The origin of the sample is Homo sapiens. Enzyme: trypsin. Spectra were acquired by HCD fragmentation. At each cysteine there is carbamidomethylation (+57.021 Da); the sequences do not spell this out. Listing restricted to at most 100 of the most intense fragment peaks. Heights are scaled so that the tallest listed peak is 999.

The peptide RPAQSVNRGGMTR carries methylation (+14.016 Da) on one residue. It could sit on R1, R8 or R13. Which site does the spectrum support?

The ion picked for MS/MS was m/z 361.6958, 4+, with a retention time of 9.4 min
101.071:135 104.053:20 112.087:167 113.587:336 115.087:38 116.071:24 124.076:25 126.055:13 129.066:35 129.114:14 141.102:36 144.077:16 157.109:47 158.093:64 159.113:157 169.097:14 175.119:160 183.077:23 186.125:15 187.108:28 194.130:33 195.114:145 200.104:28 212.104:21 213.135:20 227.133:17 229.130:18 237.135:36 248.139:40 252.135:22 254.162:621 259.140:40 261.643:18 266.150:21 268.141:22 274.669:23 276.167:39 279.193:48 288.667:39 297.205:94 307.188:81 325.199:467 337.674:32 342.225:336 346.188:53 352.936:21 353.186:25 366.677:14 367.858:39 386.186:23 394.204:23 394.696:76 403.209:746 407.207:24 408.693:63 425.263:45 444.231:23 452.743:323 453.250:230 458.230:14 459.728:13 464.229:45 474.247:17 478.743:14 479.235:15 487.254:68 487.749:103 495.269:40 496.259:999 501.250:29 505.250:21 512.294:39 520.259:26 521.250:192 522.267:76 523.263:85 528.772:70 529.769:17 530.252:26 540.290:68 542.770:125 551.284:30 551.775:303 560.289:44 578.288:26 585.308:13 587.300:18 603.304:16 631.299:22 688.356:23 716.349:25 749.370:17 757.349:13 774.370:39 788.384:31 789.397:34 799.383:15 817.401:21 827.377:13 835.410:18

Fits R8, not R13: y_1 at 175.119, y_4 at 464.229 and y_5 at 521.250. It is R8, and not R1, that fits b_2 at 254.162, y_7++ at 403.209 and y_9++ at 496.259. The modification sits at R8, so the peptide is RPAQSVNR[Methyl]GGMTR.

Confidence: almost certain, 99%
Explained peaks: {"imm. Q": 101.071, "imm. M": 104.053, "imm. R-NH3": 112.087, "a_1": 129.114, "int PA-CO": 141.102, "y_1-H2O": 157.109, "y_1-NH3": 158.093, "int SV-CO": 159.113, "int PA": 169.097, "y_1": 175.119, "int SV": 187.108, "int AQ": 200.104, "b_4++": 227.133, "b_2-NH3": 237.135, "b_2": 254.162, "y_2-NH3": 259.140, "b_5-H2O++": 261.643, "y_2": 276.167, "a_3": 297.205, "b_3-H2O": 307.188, "b_3": 325.199, "y_6-NH3++": 337.674, "y_6++": 346.188, "y_7-H2O++": 394.204, "y_7-NH3++": 394.696, "y_7++": 403.209, "y_3": 407.207, "y_8-NH3++": 444.231, "y_8++": 452.743, "y_4": 464.229, "y_9-H2O++": 487.254, "y_9-NH3++": 487.749, "y_9++": 496.259, "a_5": 512.294, "y_5": 521.250, "b_5-NH3": 523.263, "b_5": 540.290, "y_10-H2O++": 551.284, "y_10-NH3++": 551.775, "y_10++": 560.289, "y_11-NH3++": 587.300, "y_7-NH3": 788.384}